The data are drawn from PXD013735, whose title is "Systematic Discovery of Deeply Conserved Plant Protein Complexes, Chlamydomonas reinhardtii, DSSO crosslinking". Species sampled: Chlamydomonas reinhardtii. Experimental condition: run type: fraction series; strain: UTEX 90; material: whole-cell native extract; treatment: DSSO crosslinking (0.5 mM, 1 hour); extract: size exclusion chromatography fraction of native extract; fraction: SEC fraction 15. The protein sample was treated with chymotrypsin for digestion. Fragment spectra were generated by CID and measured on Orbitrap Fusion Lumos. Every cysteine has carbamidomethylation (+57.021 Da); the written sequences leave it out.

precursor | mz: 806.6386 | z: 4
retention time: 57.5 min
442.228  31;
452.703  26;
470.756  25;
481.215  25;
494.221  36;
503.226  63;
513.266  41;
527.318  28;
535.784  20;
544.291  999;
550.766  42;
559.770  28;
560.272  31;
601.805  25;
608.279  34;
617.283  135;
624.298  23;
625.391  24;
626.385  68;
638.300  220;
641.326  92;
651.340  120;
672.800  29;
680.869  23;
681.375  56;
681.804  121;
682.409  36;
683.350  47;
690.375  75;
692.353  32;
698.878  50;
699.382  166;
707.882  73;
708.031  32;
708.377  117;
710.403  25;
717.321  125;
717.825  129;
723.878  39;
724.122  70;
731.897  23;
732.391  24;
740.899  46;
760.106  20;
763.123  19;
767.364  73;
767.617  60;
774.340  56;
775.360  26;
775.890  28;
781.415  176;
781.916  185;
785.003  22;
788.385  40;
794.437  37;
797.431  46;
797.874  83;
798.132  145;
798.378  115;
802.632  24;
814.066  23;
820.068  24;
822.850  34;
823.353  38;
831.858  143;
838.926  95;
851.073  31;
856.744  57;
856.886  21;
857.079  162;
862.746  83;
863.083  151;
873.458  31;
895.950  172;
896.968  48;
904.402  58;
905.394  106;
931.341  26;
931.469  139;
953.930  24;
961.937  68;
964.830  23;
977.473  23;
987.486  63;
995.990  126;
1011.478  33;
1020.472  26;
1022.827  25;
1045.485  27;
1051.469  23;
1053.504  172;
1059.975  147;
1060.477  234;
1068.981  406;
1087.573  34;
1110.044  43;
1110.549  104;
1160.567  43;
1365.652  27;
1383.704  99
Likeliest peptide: SAHARDEHTLDEANDFIVDPAARAANRNF
P(correct): 0.99
Modifications: none | Elemental formula: C136H207N45O47 | Calculated mass: 3222.5191 Da | Backbone bonds with an ion: 14 of 28 | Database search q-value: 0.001 | Protein: Lipoxygenase (CHLRE_12g512300v5, A0A2K3D2I6) | Location: 1009-1037 | Neutral mass: 3222.525 Da | Order not shown by the fragments: S1-D6, E7-H8, P20-R23, A24-F29
Fragment assignments:
m/z 692.353: y6
m/z 1087.573: y10
m/z 544.291: y10^2
m/z 601.805: y11^2
m/z 651.340: y12^2
m/z 707.882: y13^2
m/z 781.415: y14^2
m/z 838.926: y15^2
m/z 895.950: y16^2
m/z 931.469: y17^2
m/z 995.990: y18^2
m/z 1053.504: y19^2
m/z 1110.044: y20^2
m/z 1160.567: y21^2
m/z 862.746: y23^3
m/z 638.300: b6
m/z 904.402: b8
m/z 452.703: b8^2
m/z 503.226: b9^2
m/z 559.770: b10^2
m/z 617.283: b11^2
m/z 681.804: b12^2
m/z 717.321: b13^2
m/z 774.340: b14^2
m/z 831.858: b15^2
m/z 905.394: b16^2
m/z 961.937: b17^2
m/z 1068.981: b19^2
m/z 698.878: y13-H2O^2
m/z 494.221: b9-H2O^2
m/z 550.766: b10-H2O^2
m/z 608.279: b11-H2O^2
m/z 672.800: b12-H2O^2
m/z 822.850: b15-H2O^2
m/z 1059.975: b19-H2O^2
m/z 1060.477: b19-NH3^2
m/z 560.272: b10^2 M+1
m/z 708.377: y13^2 M+1
m/z 717.825: b13^2 M+1
m/z 781.916: y14^2 M+1
m/z 823.353: b15-H2O^2 M+1
m/z 863.083: y23^3 M+1
m/z 1110.549: y20^2 M+1